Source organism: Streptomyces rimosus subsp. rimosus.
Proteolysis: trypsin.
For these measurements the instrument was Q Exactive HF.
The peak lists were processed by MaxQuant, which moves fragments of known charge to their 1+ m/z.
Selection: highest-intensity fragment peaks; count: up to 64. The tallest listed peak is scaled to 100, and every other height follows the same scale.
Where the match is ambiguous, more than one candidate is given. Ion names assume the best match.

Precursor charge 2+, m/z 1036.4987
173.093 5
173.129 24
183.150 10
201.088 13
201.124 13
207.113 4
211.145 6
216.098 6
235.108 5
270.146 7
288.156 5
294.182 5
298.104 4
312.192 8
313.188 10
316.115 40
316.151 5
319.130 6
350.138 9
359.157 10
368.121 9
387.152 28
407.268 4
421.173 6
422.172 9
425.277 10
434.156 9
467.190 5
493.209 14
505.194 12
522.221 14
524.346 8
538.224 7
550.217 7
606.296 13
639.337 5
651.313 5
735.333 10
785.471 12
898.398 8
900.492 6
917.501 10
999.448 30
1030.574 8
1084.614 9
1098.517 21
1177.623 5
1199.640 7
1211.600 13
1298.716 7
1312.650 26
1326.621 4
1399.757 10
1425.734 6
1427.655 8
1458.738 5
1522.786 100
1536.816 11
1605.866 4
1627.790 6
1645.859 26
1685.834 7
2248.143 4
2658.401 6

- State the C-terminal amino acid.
  Lysine, symbol K.

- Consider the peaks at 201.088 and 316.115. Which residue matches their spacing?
  The step is 115.027; aspartate (D) has residue mass 115.027 and matches it.

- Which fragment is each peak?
  422.172 y3 | 493.209 y4 | 606.296 y5 | 735.333 y6 | 898.398 y7 | 999.448 y8 | 1098.517 y9 | 1211.600 y10 | 1312.650 y11 | 1425.734 y12 | 1522.786 y13 | 201.088 b2 | 316.115 b3 | 387.152 b4 | 550.217 b5 | 298.104 b3-H2O | 173.093 a2 | 359.157 a4 | 522.221 a5 | 173.129 internal VT-CO | 183.150 internal PI-CO | 201.124 internal VT | 207.113 internal AY-CO | 211.145 internal PI | 235.108 internal AY | 294.182 internal PIT-H2O | 312.192 internal PIT | 350.138 internal DAY | 425.277 internal PITL | 524.346 internal PITLV

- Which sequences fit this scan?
  1. AEDAYPITLVTYEIAC[Carbamidomethyl]DK: 99%

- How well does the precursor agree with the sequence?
  Theoretical m/z 1036.4983; mass error +0.4 ppm.

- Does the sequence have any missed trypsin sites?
  No missed sites.